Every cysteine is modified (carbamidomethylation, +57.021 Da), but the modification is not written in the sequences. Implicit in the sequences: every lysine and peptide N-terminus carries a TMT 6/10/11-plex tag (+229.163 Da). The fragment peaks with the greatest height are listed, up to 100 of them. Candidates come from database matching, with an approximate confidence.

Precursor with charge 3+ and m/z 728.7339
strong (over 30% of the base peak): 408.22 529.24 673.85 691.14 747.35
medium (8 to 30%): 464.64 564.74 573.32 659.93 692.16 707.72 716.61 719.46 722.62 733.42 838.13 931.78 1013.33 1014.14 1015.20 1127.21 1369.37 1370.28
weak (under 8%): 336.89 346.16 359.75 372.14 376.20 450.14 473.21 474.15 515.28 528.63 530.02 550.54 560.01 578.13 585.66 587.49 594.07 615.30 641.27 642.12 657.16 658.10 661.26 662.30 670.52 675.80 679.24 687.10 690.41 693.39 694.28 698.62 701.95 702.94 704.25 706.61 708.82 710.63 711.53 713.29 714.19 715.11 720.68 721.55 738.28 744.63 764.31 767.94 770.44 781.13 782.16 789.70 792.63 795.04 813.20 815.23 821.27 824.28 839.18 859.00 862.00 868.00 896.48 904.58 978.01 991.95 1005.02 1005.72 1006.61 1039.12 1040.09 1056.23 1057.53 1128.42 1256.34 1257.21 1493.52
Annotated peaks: 408.22 b3^2, 450.14 y4, 464.64 b4^2, 529.24 b5^2, 564.74 b6^2, 594.07 y6, 673.85 b7^2, 691.14 y7, 692.16 y7+i, 722.62 p-H2O^3, 747.35 b8^2, 824.28 b10^2, 838.13 y8, 839.18 y8+i, 931.78 b13^2, 1056.23 y9, 1057.53 b5, 1127.21 y10, 1256.34 y11, 1369.37 y12, 1370.28 y12+i, 1493.52 b8
Leading candidate: KLDLEAW(+31.99)FPGSGAFR
Probability: 0.90
Calculated monoisotopic mass: 2183.1781 Da | Matched intensity: 54% | Bonds covered: 10 of 14

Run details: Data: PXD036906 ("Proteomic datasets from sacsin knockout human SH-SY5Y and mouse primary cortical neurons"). The biological source of the sample is Mus musculus. The study asks how loss of sacsin, the protein mutated in the inherited cerebellar ataxia ARSACS, causes cellular deficits. Sacsin knockout and wild type human SH-SY5Y cells and mouse primary cortical neurons were profiled by proteome, phosphoproteome, kinome and surfaceome analyses. The single run here is a TMT-multiplexed primary neuron proteome search result that combines both genotypes. Peptides were generated by digestion with trypsin. Ions fragmented via CID. Fragment m/z values are accurate only to about 0.5.